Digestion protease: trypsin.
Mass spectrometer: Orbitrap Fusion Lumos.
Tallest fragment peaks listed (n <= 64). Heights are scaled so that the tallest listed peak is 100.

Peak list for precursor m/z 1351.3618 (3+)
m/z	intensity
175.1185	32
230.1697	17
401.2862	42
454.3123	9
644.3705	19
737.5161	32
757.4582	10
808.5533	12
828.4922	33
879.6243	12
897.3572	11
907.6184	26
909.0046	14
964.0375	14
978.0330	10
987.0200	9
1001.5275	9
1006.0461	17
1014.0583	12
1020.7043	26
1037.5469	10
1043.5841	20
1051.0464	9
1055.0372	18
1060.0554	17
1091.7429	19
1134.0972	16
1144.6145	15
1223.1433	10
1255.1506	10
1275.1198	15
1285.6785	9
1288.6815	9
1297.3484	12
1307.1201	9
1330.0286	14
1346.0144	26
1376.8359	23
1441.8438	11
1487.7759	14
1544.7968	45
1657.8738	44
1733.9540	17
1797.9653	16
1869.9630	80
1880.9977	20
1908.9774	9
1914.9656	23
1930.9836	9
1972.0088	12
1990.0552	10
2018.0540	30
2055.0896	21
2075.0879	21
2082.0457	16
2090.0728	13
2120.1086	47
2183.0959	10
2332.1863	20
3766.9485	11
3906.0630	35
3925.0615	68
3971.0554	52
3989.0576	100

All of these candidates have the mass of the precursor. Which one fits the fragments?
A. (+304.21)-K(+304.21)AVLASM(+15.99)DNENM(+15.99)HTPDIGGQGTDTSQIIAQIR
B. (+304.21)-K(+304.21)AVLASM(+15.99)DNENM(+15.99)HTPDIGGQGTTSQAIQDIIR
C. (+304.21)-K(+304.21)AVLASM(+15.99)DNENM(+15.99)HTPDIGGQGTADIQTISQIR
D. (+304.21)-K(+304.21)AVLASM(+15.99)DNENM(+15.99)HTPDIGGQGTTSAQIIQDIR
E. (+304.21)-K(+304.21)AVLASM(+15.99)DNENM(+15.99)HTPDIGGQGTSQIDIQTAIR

Choose B, (+304.21)-K(+304.21)AVLASM(+15.99)DNENM(+15.99)HTPDIGGQGTTSQAIQDIIR. Number of matched b and y ions: 15 for A, 20 for B, 15 for C, 18 for D and 15 for E.

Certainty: very strong, 99%
Interpreted peaks: {"175.1185": "y1+", "401.2862": "y3+", "454.3123": "b3++", "644.3705": "y5+", "737.5161": "b1+", "757.4582": "y6+", "808.5533": "b2+", "828.4922": "y7+", "879.6243": "a3+", "907.6184": "b3+", "1020.7043": "b4+", "1043.5841": "y9+", "1091.7429": "b5+", "1144.6145": "y10+", "1285.6785": "y12-NH3+", "1330.0286": "p-CH4SO+++", "1376.8359": "b8-CH4SO+", "1487.7759": "y14+", "1544.7968": "y15+", "1657.8738": "y16+", "1733.9540": "b11-CH4SO+", "1797.9653": "b11+", "1869.9630": "y18+", "1880.9977": "b12-CH4SO+", "1930.9836": "b31-NH3++", "2018.0540": "b13-CH4SO+", "2082.0457": "b13+", "2090.0728": "y20-H2O+", "2183.0959": "b14+"}